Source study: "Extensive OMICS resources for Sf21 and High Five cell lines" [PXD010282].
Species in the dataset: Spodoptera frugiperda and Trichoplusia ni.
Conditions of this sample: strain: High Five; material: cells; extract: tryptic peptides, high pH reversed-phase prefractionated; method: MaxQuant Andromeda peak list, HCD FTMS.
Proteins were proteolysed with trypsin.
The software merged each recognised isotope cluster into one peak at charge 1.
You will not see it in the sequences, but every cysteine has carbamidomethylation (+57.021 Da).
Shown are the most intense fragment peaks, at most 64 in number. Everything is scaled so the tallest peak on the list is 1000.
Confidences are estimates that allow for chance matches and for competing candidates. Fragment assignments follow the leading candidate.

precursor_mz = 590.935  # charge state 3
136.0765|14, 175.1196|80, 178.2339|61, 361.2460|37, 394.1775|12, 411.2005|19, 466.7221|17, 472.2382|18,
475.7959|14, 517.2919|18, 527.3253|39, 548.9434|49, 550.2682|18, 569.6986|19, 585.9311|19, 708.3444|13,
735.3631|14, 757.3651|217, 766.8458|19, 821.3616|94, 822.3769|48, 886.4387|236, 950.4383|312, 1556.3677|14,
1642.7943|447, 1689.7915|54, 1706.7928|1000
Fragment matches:
imm Y	136.08
y1	175.12
y6^2	411.20
y7-H2O^2	466.72
b4	472.24
y4	550.27
b7-CH4SO	757.37
b7	821.36
y7-CH4SO	886.44
y7	950.44
Possible peptides:
1) RAPM(ox)YADERDLM(ox)DR - 0.90
Modified residues: oxidation on M4 and oxidation on M12; Theoretical neutral mass: 1769.7825 Da; Intensity explained: 35%; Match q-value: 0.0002; Protein match: RNA-binding protein 4.1-like isoform X1 (LOC113504925, A0A7E5WR67); Residues: 207-220; Organism: Trichoplusia ni; Order not shown by the fragments: R1-M4, Y5-D7, R9-D10, L11-D13